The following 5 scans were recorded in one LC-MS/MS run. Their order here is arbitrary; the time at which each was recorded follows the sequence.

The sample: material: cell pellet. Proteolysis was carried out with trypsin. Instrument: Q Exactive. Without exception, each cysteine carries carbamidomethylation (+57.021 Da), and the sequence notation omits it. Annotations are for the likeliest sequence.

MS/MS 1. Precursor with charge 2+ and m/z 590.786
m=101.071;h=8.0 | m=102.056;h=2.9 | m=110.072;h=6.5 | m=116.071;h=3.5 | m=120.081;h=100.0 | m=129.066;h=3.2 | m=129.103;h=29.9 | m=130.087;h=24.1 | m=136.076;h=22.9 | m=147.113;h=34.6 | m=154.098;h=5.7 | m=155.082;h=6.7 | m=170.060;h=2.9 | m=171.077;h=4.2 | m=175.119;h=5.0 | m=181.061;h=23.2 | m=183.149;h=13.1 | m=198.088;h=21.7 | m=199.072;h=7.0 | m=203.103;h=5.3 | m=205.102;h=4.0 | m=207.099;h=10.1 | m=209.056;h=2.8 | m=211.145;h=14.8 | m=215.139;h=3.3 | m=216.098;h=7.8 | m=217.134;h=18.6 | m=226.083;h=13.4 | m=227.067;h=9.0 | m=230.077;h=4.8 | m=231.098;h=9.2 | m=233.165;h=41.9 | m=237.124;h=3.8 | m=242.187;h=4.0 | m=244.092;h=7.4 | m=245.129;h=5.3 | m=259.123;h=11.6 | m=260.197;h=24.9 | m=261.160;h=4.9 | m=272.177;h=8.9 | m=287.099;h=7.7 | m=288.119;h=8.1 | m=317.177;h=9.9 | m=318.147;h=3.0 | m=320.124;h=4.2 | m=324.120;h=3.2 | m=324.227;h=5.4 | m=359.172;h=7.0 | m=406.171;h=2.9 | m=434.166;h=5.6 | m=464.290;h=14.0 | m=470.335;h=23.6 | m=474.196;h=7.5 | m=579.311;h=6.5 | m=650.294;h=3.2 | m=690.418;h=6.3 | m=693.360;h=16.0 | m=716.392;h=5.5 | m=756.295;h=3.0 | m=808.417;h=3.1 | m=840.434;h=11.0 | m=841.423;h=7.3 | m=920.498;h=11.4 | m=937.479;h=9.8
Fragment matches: 147.113 is y1 +K | 260.197 is y2 +L | 464.290 is y4 +GF | 579.311 is y5 +N(deam) | 693.360 is y6 +N | 840.434 is y7 +F | 937.479 is y8 +P | 244.092 is b2 +QD | 129.103 is y1-H2O | 130.087 is y1-NH3 | 242.187 is y2-H2O | 226.083 is b2-H2O | 227.067 is b2-NH3 | 324.120 is b3-NH3 | 756.295 is b7-H2O | 101.071 is a1 | 216.098 is a2 | 217.134 is internal-PF-CO | 230.077 is internal-NN(deam) | 233.165 is internal-FL-CO | 245.129 is internal-PF | 261.160 is internal-FL | 287.099 is internal-NN(deam)G | 320.124 is internal-N(deam)GF | 359.172 is internal-PFN | 434.166 is internal-FNN(deam)G | 474.196 is internal-DPFN | 120.081 is imm(F)
Suggested sequence: QDPFNN(deam)GFLK
P(correct): 98%
Retention time: 53.6 min

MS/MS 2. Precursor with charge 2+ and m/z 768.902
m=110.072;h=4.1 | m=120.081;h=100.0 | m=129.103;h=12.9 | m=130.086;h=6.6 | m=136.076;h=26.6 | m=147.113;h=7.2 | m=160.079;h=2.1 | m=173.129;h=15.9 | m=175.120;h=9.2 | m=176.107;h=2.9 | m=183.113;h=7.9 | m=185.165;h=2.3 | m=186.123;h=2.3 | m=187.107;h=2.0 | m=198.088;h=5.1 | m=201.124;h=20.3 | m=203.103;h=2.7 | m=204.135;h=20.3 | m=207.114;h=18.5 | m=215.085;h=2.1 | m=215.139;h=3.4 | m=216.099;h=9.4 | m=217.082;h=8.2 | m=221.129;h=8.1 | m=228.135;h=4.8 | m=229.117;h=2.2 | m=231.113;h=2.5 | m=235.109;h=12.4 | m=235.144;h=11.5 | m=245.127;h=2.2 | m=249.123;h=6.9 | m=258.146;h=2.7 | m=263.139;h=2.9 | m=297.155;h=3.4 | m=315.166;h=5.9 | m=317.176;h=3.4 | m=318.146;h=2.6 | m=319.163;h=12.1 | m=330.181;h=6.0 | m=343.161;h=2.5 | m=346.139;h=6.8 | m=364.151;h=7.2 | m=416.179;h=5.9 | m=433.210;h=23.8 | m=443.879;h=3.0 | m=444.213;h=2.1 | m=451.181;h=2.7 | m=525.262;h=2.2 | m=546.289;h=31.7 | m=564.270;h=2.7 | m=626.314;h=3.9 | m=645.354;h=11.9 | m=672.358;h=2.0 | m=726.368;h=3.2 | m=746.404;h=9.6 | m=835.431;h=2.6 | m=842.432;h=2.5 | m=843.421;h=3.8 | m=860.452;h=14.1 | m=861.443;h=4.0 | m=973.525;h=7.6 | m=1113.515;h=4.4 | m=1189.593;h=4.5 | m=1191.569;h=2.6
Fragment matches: 147.113 is y1 +K | 204.135 is y2 +G | 319.163 is y3 +N(deam) | 433.210 is y4 +N | 546.289 is y5 +I | 645.354 is y6 +V | 746.404 is y7 +T | 860.452 is y8 +N | 973.525 is y9 +I | 1189.593 is y11 +TD | 201.124 is b2 +IS | 564.270 is b5 +FTD | 129.103 is y1-H2O | 130.086 is y1-NH3 | 186.123 is y2-H2O | 187.107 is y2-NH3 | 416.179 is y4-NH3 | 842.432 is y8-H2O | 843.421 is y8-NH3 | 183.113 is b2-H2O | 330.181 is b3-H2O | 173.129 is a2 | 198.088 is internal-NT-H2O | 207.114 is internal-SF-CO | 216.099 is internal-NT | 217.082 is internal-TD | 221.129 is internal-FT-CO | 228.135 is internal-IN | 229.117 is internal-DI | 231.113 is internal-FT-H2O | 235.109 is internal-SF | 249.123 is internal-FT | 297.155 is internal-NTV-H2O | 315.166 is internal-NTV | 343.161 is internal-DIN | 346.139 is internal-FTD-H2O | 364.151 is internal-FTD | 444.213 is internal-TDIN | 451.181 is internal-SFTD | 120.081 is imm(F)
Suggested sequence: ISFTDINTVINN(deam)GK
P(correct): 99%
Retention time: 62.1 min

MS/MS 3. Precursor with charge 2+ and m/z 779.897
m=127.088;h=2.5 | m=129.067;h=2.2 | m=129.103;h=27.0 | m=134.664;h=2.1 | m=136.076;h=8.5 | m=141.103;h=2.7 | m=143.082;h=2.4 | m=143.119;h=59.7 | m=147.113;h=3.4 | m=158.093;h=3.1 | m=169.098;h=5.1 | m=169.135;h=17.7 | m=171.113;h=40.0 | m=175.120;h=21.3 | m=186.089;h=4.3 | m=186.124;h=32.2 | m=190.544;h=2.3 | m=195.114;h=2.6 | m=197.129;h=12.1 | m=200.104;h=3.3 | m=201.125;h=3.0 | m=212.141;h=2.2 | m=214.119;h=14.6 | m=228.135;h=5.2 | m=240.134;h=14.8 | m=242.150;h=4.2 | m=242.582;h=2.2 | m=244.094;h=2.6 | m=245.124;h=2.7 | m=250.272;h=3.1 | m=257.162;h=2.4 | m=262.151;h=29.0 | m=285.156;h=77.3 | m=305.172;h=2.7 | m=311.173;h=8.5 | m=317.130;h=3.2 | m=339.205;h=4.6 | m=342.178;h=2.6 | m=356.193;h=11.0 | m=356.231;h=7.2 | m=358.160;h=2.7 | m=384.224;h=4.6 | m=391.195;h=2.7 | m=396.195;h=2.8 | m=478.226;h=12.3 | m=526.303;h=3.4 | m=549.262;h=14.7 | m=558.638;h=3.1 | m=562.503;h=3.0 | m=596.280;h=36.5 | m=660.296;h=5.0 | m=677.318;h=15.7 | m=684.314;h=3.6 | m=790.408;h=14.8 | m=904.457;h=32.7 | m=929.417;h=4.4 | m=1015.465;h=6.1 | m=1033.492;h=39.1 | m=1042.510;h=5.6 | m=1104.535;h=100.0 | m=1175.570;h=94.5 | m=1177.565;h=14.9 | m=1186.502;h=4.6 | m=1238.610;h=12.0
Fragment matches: 175.120 is y1 +R | 262.151 is y2 +S | 391.195 is y3 +E | 478.226 is y4 +S | 549.262 is y5 +A | 677.318 is y6 +Q | 790.408 is y7 +L | 904.457 is y8 +N | 1033.492 is y9 +E | 1104.535 is y10 +A | 1175.570 is y11 +A | 171.113 is b2 +GI | 285.156 is b3 +N | 384.224 is b4 +V | 526.303 is b6 +AA | 158.093 is y1-NH3 | 245.124 is y2-NH3 | 660.296 is y6-NH3 | 1015.465 is y9-H2O | 143.119 is a2 | 257.162 is a3 | 356.231 is a4 | 143.082 is internal-AA | 186.124 is internal-NV-CO | 200.104 is internal-QA | 214.119 is internal-NV | 228.135 is internal-IN | 242.150 is internal-LQ | 244.094 is internal-EN | 356.193 is internal-NLQ
Suggested sequence: GINVAAENLQASESR
P(correct): 99%
Retention time: 38.0 min

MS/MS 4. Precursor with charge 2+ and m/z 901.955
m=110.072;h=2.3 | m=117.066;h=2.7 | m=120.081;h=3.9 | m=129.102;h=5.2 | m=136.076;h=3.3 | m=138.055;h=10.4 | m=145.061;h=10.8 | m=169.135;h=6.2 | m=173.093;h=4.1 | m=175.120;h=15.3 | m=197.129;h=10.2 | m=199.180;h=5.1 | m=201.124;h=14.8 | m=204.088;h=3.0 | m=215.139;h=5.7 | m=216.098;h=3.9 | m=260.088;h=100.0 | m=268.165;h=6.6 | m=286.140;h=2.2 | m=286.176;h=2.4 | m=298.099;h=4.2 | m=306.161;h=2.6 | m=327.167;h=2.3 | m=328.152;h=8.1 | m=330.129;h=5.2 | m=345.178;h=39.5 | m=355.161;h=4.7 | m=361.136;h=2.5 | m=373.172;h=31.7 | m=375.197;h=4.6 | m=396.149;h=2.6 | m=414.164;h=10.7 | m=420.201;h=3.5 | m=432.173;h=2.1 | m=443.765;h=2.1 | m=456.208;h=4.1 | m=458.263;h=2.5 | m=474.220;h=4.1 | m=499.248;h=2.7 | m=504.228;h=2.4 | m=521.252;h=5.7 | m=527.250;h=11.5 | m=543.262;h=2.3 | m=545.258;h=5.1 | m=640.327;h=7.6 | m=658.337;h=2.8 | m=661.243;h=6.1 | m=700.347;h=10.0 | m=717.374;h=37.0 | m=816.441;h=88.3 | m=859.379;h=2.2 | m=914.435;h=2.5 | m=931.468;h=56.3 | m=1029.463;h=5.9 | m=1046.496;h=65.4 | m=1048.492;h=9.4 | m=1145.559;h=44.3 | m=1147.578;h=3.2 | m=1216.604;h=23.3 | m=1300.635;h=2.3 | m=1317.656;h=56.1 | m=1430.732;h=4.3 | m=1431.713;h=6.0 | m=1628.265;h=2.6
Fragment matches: 175.120 is y1 +R | 306.161 is y2 +M | 420.201 is y3 +N | 521.252 is y4 +T | 717.374 is y6 +PV | 816.441 is y7 +V | 931.468 is y8 +D | 1046.496 is y9 +N(deam) | 1145.559 is y10 +V | 1216.604 is y11 +A | 1317.656 is y12 +T | 1430.732 is y13 +I | 145.061 is b2 +SG | 260.088 is b3 +D | 373.172 is b4 +I | 658.337 is b7 +ITA | 504.228 is y4-NH3 | 700.347 is y6-NH3 | 914.435 is y8-NH3 | 1029.463 is y9-NH3 | 1300.635 is y12-NH3 | 355.161 is b4-H2O | 640.327 is b7-H2O | 117.066 is a2 | 345.178 is a4 | 169.135 is internal-VP-CO | 173.093 is internal-TA | 197.129 is internal-VP | 201.124 is internal-VT | 215.139 is internal-IT | 216.098 is internal-TN | 268.165 is internal-ITA-H2O | 286.140 is internal-GDI | 286.176 is internal-ITA | 330.129 is internal-VN(deam)D | 543.262 is internal-PVTNM
Suggested sequence: SGDIITAVN(deam)DVPVTNMR
P(correct): 99%
Retention time: 54.4 min

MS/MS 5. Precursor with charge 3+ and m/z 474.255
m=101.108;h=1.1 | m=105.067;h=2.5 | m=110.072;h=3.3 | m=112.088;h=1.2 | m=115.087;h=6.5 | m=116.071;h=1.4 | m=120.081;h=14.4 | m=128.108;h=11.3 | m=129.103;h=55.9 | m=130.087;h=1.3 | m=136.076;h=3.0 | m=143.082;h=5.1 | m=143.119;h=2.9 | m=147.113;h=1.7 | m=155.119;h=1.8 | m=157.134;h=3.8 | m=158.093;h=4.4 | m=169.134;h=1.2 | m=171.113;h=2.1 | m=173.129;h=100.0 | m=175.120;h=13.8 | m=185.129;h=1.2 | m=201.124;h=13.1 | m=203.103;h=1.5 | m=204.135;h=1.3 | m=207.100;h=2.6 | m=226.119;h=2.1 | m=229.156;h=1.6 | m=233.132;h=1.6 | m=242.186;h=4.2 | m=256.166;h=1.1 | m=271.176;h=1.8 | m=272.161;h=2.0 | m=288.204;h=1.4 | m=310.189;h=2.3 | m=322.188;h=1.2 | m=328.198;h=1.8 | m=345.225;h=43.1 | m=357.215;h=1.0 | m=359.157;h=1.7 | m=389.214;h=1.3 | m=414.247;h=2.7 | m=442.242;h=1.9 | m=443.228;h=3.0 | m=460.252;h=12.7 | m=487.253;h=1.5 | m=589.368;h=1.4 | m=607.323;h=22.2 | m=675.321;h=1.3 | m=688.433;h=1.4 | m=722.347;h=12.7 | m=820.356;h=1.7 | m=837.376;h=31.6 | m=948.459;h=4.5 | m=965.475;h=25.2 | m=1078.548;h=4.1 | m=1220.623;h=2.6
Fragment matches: 175.120 is y1 +R | 288.204 is y2 +L | 345.225 is y3 +G | 460.252 is y4 +N(deam) | 607.323 is y5 +F | 722.347 is y6 +D | 837.376 is y7 +D | 965.475 is y8 +K | 1078.548 is y9 +L | 1220.623 is y11 +AA | 201.124 is b2 +SI | 272.161 is b3 +A | 158.093 is y1-NH3 | 271.176 is y2-NH3 | 328.198 is y3-NH3 | 442.242 is y4-H2O | 443.228 is y4-NH3 | 820.356 is y7-NH3 | 173.129 is a2 | 115.087 is internal-AA-CO | 143.082 is internal-AA | 143.119 is internal-GL-CO | 157.134 is internal-IA-CO | 171.113 is internal-GL | 185.129 is internal-IA | 242.186 is internal-LK | 256.166 is internal-IAA | 357.215 is internal-LKD | 359.157 is internal-KDD | 101.108 is imm(K) | 112.088 is imm(R-NH3) | 120.081 is imm(F)
Suggested sequence: SIAALKDDFN(deam)GLR
P(correct): 99%
Retention time: 46.0 min